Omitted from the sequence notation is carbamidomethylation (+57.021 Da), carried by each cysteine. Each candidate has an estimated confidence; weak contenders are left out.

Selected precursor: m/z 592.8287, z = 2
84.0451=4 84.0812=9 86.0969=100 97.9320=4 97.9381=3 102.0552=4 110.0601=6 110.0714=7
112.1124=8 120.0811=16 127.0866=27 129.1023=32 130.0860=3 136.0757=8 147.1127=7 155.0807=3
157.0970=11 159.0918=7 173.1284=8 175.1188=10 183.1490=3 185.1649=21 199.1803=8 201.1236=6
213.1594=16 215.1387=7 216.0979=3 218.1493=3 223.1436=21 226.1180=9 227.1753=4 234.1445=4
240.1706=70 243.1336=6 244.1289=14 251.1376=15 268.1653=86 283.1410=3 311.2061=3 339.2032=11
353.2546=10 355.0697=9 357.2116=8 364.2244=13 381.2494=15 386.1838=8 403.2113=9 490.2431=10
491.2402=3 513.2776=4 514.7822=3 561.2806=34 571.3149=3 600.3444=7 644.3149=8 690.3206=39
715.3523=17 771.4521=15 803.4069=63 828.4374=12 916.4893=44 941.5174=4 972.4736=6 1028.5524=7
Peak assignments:
147.1127 → y1 +K
234.1445 → y2 +S
513.2776 → y5 +HAA
644.3149 → y6 +M
715.3523 → y7 +A
828.4374 → y8 +L
941.5174 → y9 +L
1028.5524 → y10 +S
514.7822 → y10^2
157.0970 → b1 +(carb)-I
244.1289 → b2 +S
357.2116 → b3 +L
130.0860 → y1-17
226.1180 → b2-18
339.2032 → b3-18
129.1023 → a1
84.0812 → immonium K-17
86.0969 → immonium L/I
110.0714 → immonium H
Putative peptide: (carb)-ISLLAMHAASK [70%]
Precursor neutral mass: 1183.643 Da

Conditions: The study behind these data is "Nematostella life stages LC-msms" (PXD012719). Sampled organism(s): Nematostella vectensis. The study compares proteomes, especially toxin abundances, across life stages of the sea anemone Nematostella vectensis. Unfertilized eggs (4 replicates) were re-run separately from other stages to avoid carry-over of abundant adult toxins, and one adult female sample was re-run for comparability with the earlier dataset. The sample was digested using trypsin. Instrument: Q Exactive (fragmentation by HCD).